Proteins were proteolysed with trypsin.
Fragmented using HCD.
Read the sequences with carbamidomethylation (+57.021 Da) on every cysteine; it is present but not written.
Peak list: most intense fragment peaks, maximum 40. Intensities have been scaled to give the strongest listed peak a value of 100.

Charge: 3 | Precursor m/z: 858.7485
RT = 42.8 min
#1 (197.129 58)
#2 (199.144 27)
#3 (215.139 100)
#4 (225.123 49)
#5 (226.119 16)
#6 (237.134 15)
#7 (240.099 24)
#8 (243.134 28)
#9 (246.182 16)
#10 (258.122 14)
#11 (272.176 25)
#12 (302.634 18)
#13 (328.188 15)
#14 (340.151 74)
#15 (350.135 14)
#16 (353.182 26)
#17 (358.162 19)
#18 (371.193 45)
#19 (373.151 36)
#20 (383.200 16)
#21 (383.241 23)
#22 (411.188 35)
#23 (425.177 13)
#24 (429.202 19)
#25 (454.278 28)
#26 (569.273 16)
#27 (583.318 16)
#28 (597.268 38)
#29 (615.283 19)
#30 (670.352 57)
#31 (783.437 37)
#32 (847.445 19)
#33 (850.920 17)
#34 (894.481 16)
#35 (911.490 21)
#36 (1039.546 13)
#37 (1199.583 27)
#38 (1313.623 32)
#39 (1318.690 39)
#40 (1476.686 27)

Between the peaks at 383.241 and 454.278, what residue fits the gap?
The interval measures 71.037 and matches alanine (A), residue mass 71.037.

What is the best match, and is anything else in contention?
ELDAWIEQLYNCQQLSEAHVK - near certain

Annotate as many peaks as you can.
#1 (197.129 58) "unassigned"
#2 (199.144 27) "unassigned"
#3 (215.139 100) "a2"
#4 (225.123 49) "b2-H2O"
#5 (226.119 16) "unassigned"
#6 (237.134 15) "HV internal"
#7 (240.099 24) "unassigned"
#8 (243.134 28) "b2"
#9 (246.182 16) "y2"
#10 (258.122 14) "AW internal"
#11 (272.176 25) "unassigned"
#12 (302.634 18) "unassigned"
#13 (328.188 15) "unassigned"
#14 (340.151 74) "b3-H2O"
#15 (350.135 14) "unassigned"
#16 (353.182 26) "IEQ-H2O internal"
#17 (358.162 19) "b3"
#18 (371.193 45) "IEQ internal"
#19 (373.151 36) "DAW internal"
#20 (383.200 16) "unassigned"
#21 (383.241 23) "y3"
#22 (411.188 35) "b4-H2O"
#23 (425.177 13) "SEAH internal"
#24 (429.202 19) "b4"
#25 (454.278 28) "y4"
#26 (569.273 16) "unassigned"
#27 (583.318 16) "y5"
#28 (597.268 38) "b5-H2O"
#29 (615.283 19) "b5"
#30 (670.352 57) "y6"
#31 (783.437 37) "y7"
#32 (847.445 19) "unassigned"
#33 (850.920 17) "y14-NH3 2+"
#34 (894.481 16) "y8-NH3"
#35 (911.490 21) "y8"
#36 (1039.546 13) "y9"
#37 (1199.583 27) "y10"
#38 (1313.623 32) "y11"
#39 (1318.690 39) "unassigned"
#40 (1476.686 27) "y12"